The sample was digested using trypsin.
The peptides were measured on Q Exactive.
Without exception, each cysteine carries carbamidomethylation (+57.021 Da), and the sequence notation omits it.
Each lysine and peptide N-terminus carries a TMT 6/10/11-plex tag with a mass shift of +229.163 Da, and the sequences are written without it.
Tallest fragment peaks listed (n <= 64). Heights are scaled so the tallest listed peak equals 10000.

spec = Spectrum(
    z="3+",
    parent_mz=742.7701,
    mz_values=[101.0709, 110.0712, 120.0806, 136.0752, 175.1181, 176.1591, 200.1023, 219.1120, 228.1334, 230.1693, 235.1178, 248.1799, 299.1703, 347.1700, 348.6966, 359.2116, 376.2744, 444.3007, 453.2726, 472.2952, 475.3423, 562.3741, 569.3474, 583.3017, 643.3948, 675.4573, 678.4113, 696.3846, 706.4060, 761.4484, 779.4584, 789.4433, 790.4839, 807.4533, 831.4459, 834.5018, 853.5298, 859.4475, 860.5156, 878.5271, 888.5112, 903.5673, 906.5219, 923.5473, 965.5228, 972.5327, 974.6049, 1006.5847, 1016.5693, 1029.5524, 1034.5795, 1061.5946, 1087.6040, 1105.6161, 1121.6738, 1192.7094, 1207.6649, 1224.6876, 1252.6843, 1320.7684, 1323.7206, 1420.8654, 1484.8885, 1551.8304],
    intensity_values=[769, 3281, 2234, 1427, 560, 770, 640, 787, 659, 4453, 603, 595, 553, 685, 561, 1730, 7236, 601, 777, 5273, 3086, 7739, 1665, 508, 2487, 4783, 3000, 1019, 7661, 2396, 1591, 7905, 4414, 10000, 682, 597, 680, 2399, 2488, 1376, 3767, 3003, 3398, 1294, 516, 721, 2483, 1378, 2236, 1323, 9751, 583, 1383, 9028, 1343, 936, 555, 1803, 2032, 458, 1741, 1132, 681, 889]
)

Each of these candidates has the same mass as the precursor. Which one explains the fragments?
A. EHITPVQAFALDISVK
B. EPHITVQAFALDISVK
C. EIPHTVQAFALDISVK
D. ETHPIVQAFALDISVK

The answer is EIPHTVQAFALDISVK, option C. Matching the b and y ions to the spectrum gives 18 for A, 19 for B, 21 for C and 18 for D.

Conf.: very strong, 99%
Fragment matches:
376.2744	y1
475.3423	y2
562.3741	y3
675.4573	y4
790.4839	y5
903.5673	y6
974.6049	y7
1121.6738	y8
1192.7094	y9
1320.7684	y10
359.2116	b1
472.2952	b2
569.3474	b3
706.4060	b4
807.4533	b5
906.5219	b6
1034.5795	b7
1105.6161	b8
1252.6843	b9
1323.7206	b10
1551.8304	b12
789.4433	b5-H2O
888.5112	b6-H2O
1016.5693	b7-H2O
1087.6040	b8-H2O
444.3007	a2
678.4113	a4
779.4584	a5
878.5271	a6
1006.5847	a7
1224.6876	a9
200.1023	internal QA
219.1120	internal AF
228.1334	internal VQ
235.1178	internal PH
299.1703	internal VQA
347.1700	internal QAF
101.0709	imm Q
110.0712	imm H
120.0806	imm F
230.1693	whole tag